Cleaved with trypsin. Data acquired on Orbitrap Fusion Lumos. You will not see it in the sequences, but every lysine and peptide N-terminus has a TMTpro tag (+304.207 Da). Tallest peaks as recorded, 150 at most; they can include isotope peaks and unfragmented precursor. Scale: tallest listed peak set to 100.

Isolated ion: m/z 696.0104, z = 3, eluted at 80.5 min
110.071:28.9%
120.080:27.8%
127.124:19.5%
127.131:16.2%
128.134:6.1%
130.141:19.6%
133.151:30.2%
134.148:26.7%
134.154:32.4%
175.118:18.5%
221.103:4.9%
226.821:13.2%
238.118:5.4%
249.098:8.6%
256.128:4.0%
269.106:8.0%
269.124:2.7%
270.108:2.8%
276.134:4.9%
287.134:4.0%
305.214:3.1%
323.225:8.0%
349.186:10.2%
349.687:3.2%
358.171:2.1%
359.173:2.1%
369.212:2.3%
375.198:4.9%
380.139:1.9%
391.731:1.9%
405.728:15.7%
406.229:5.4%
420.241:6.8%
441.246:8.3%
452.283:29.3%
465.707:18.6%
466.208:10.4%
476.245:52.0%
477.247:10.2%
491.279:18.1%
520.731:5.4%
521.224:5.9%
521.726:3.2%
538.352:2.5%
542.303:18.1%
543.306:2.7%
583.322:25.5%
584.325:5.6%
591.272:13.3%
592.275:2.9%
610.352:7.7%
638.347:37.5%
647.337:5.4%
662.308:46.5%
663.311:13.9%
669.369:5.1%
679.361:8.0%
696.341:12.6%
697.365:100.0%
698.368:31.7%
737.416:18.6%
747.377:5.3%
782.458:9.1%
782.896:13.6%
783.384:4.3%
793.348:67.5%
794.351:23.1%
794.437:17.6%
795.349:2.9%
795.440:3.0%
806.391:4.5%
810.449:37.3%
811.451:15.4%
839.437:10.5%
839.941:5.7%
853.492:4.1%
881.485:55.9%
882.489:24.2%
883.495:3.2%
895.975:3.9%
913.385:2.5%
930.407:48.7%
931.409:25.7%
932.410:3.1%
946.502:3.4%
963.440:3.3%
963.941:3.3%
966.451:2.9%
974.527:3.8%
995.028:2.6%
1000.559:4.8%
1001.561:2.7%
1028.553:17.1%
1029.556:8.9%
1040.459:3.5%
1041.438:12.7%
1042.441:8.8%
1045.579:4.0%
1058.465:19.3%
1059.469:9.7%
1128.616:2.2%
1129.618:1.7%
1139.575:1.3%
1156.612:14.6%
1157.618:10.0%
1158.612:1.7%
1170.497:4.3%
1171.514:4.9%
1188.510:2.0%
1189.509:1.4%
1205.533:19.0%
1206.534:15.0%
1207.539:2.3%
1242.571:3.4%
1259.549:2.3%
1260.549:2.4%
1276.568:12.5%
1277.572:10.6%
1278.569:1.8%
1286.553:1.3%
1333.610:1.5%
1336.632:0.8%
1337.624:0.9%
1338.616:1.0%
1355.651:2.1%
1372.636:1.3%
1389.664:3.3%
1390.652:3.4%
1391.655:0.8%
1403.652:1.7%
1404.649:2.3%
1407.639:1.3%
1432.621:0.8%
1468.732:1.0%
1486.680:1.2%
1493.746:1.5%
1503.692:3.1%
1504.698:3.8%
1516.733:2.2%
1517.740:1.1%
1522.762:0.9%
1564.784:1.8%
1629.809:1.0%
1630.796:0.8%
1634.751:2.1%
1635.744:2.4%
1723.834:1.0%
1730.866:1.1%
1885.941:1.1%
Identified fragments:
- 175.12: y1 +R
- 375.20: y3 +AE
- 476.25: y4 +T
- 591.27: y5 +D
- 662.31: y6 +A
- 793.35: y7 +M
- 930.41: y8 +H
- 465.71: y8(2+)
- 1058.47: y9 +Q
- 1205.53: y10 +F
- 1276.57: y11 +A
- 1389.66: y12 +L
- 1503.69: y13 +N
- 1634.75: y14 +M
- 452.28: b1 +F
- 583.32: b2 +M
- 810.45: b4 +NL
- 881.49: b5 +A
- 1028.55: b6 +F
- 1156.61: b7 +Q
- 647.34: b8(2+) +H
- 287.13: y2-NH3
- 358.17: y3-NH3
- 913.39: y8-NH3
- 1040.46: y9-H2O
- 1041.44: y9-NH3
- 520.73: y9-H2O(2+)
- 521.22: y9-NH3(2+)
- 1188.51: y10-NH3
- 1259.55: y11-NH3
- 1372.64: y12-NH3
- 1486.68: y13-NH3
- 1139.58: b7-NH3
- 669.37: a3
- 782.46: a4
- 853.49: a5
- 1000.56: a6
- 1128.62: a7
- 269.11: int. HM
- 276.13: int. FQ
- 359.17: int. MNL
- 110.07: imm. H
- 120.08: imm. F
- 305.21: intact tag
- 127.12: tag reporter
- 127.13: tag reporter
- 128.13: tag reporter
- 130.14: tag reporter
- 133.15: tag reporter
- 134.15: tag reporter
- 134.15: tag reporter
- 270.11: int. HM 13C
- 466.21: y8(2+) 13C
- 477.25: y4 13C
- 521.73: y9-NH3(2+) 13C
- 584.33: b2 13C
- 592.28: y5 13C
- 663.31: y6 13C
- 794.35: y7 13C
- 795.35: y7 13C2
- 811.45: b4 13C
- 882.49: b5 13C
- 883.50: b5 13C2
- 931.41: y8 13C
- 932.41: y8 13C2
- 1001.56: a6 13C
- 1029.56: b6 13C
- 1042.44: y9-NH3 13C
- 1059.47: y9 13C
- 1129.62: a7 13C
- 1157.62: b7 13C
- 1158.61: b7 13C2
- 1189.51: y10-NH3 13C
- 1206.53: y10 13C
- 1207.54: y10 13C2
- 1260.55: y11-NH3 13C
- 1277.57: y11 13C
- 1278.57: y11 13C2
- 1504.70: y13 13C
- 1635.74: y14 13C
Ranking:
1. FMNLAFQHMADTAER (confidence 99%)
PTMs: only the fixed ones
Chemical formula: C85[13C]7H141N23[15N]2O26S2
Error: -0.1 ppm
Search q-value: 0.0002
Precursor neutral mass: 2085.009 Da